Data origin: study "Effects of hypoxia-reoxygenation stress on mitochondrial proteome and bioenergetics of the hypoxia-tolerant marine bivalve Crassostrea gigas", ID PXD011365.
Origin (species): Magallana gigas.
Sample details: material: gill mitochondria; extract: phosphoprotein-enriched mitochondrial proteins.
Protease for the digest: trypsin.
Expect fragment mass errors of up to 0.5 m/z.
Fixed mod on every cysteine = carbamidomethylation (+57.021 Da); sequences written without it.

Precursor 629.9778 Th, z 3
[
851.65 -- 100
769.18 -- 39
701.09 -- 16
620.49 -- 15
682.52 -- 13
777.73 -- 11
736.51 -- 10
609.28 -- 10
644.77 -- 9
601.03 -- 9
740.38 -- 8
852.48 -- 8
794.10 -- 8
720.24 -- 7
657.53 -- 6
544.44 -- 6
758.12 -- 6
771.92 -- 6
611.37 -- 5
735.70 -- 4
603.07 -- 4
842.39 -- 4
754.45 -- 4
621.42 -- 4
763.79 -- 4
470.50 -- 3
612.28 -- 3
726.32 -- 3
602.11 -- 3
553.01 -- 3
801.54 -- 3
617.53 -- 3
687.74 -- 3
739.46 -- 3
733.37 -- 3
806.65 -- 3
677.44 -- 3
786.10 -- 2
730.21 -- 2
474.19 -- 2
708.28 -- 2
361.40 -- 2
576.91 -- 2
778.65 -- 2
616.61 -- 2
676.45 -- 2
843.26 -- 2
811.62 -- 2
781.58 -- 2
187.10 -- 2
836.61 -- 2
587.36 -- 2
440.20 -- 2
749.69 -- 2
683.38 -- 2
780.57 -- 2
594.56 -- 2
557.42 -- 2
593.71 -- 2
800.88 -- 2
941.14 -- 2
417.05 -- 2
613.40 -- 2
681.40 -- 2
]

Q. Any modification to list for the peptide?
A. No reportable modification.

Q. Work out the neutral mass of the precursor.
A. Result 1886.912 Da; calc: (m/z − 1.00728) × 3.

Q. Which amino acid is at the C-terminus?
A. Arginine, symbol R.

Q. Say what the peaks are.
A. 544.44 y10^2 | 601.03 y11^2 +L | 657.53 y12^2 +L | 701.09 y13^2 +S | 736.51 y14^2 +A | 794.10 y15^2 +D | 851.65 y16^2 +D | 801.54 b8

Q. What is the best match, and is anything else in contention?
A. SVDDASLLFNAVAGHDTR (confidence 0.99)

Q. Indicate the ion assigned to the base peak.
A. The ion y16^2 accounts for m/z 851.65: the last 16 residues (DDASLLFNAVAGHDTR), charge 2+.